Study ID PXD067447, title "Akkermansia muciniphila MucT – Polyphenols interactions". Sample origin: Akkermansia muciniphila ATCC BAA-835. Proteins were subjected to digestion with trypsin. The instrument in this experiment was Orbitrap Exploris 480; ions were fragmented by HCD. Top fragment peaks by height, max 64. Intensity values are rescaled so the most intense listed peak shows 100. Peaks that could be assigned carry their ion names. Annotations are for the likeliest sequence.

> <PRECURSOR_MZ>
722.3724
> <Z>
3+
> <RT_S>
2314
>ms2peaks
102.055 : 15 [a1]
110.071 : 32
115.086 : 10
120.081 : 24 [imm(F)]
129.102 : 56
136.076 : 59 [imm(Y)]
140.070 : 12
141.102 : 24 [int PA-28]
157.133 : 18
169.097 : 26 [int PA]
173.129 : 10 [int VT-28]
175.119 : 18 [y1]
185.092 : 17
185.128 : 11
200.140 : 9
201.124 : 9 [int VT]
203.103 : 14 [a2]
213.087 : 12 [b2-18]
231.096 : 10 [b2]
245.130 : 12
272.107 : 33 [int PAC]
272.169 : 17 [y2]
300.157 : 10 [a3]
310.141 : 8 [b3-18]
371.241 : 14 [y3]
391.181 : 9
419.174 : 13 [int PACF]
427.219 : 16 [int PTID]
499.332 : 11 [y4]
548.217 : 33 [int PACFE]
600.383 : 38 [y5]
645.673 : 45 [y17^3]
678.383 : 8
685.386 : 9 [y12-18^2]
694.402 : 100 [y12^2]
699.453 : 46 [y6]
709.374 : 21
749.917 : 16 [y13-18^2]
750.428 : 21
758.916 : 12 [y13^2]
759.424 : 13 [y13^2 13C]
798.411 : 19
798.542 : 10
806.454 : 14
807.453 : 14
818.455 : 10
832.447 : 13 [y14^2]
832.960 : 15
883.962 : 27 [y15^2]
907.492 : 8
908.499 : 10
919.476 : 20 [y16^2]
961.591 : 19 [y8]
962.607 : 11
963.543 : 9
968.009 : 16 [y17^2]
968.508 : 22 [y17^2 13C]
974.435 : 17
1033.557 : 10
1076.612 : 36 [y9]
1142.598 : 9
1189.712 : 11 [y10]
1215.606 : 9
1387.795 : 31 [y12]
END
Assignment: ETPACFEPTIDYVVTKVPR
How sure: very strong
PTMs: none; Formula: C98H153N23O30S; Cleavages seen: 15 of 18; Organism: Akkermansia muciniphila; Precursor neutral mass: 2164.095 Da; Residues whose order the peaks leave open: E1-T2, P8-T9, Y12-V13